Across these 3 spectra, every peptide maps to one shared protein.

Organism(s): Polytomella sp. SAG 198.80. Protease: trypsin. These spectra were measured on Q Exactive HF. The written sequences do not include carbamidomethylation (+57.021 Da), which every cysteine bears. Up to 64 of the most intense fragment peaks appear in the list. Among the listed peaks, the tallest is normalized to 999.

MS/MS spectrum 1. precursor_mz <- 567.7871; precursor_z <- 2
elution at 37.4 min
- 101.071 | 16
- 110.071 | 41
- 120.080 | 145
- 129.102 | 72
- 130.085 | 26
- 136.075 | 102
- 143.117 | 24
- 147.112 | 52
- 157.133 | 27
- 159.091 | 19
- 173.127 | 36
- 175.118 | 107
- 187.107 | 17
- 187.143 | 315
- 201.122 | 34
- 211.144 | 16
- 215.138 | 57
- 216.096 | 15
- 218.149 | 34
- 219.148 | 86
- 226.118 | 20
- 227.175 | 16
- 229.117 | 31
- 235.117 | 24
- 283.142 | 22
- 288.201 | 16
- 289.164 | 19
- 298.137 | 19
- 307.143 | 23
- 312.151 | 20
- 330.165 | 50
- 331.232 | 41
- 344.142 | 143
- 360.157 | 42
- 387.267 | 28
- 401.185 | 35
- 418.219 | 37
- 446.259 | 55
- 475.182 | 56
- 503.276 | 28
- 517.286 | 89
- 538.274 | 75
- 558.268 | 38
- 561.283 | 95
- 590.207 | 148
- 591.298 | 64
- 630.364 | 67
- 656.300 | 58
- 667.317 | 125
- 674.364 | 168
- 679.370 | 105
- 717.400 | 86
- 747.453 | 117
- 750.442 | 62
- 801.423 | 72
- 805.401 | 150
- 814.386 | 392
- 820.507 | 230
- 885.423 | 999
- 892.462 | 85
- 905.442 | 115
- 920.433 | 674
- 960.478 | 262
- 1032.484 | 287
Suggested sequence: TLDMLDDLAK
Conf.: very strong
Fragment ions: 920.433 y8 | 187.143 a2 | 674.364 y6 | 805.401 y7 | 344.142 internal LDD | 561.283 y5 | 129.102 y1-H2O | 215.138 b2 | 475.182 internal DMLD | 446.259 y4 | 147.112 y1 | 330.165 b3 | 360.157 internal LDM | 331.232 y3 | 201.122 y2-NH3 | 218.149 y2 | 130.085 y1-NH3 | 312.151 b3-H2O

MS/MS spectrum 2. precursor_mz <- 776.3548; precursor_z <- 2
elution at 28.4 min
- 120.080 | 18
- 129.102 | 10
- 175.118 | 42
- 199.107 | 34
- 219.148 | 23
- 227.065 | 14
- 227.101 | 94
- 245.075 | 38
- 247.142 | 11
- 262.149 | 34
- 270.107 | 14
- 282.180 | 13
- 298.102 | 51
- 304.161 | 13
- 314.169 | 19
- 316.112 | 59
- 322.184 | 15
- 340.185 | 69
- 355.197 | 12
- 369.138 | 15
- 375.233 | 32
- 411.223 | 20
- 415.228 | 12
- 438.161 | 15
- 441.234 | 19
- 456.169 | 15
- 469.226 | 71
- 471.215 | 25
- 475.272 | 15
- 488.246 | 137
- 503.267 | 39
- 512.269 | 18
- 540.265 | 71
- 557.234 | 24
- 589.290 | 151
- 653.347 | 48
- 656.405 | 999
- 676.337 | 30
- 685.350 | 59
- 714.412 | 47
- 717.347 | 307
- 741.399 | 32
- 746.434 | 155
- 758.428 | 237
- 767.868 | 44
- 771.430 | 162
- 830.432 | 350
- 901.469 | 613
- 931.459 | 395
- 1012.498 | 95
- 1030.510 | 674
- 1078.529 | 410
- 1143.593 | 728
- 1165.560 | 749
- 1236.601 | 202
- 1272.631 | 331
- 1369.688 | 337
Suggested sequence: EDAASFCDPALISR
Conf.: very strong
Fragment ions: 656.405 y6 | 1165.560 y10 | 1078.529 y9 | 931.459 y8 | 1236.601 y11 | 771.430 y7 | 316.112 b3 | 298.102 b3-H2O | 175.118 y1 | 245.075 b2 | 262.149 y2 | 375.233 y3 | 120.080 immonium F | 456.169 b5-H2O | 369.138 b4-H2O | 227.065 b2-H2O | 282.180 internal PAL

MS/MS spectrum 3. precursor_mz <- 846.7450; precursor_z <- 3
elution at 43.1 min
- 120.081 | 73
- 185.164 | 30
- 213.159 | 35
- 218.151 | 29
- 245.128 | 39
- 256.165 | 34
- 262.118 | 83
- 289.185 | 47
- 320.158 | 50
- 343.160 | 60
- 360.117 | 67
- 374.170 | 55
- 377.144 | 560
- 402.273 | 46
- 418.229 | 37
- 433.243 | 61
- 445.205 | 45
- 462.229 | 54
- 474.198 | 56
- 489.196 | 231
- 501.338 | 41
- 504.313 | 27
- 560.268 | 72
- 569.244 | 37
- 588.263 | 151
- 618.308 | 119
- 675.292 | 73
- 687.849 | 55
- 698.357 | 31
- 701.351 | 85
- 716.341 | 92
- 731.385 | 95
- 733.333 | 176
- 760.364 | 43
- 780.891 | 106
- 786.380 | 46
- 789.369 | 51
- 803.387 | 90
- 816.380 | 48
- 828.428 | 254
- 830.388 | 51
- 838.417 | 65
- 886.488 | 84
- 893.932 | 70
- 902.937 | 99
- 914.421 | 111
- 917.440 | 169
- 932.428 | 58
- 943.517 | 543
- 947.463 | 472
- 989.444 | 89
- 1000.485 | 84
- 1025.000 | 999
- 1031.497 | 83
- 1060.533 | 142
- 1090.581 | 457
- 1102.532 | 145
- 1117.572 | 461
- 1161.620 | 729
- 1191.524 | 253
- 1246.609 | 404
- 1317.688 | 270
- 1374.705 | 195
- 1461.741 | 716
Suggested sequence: FNDLPFEDVSKEGITLDEAEAAK
Conf.: very strong
Fragment ions: 1025.000 y19^2 | 1461.741 y14 | 377.144 b3 | 947.463 y9 | 1117.572 y11 | 1246.609 y12 | 489.196 internal PFED | 1374.705 y13 | 733.333 y7 | 588.263 internal PFEDV | 1060.533 y10 | 618.308 y6 | 902.937 y17^2 | 716.341 b6-H2O | 262.118 b2 | 675.292 internal PFEDVS | 120.081 immonium F | 893.932 y17-H2O^2 | 360.117 b3-NH3 | 838.417 y16^2 | 343.160 internal NDL | 687.849 y13^2 | 374.170 internal PFE | 289.185 y3 | 245.128 internal PF | 418.229 y4 | 218.151 y2

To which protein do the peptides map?
Heat shock protein 90 (PPAR00522_LOCUS21961, A0A7S0YTP6, Polytomella parva).

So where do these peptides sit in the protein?
EDAASFCDPALISR (97-110), TLDMLDDLAK (309-318), FNDLPFEDVSKEGITLDEAEAAK (445-467).

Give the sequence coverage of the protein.
47 of 613 residues covered (8%).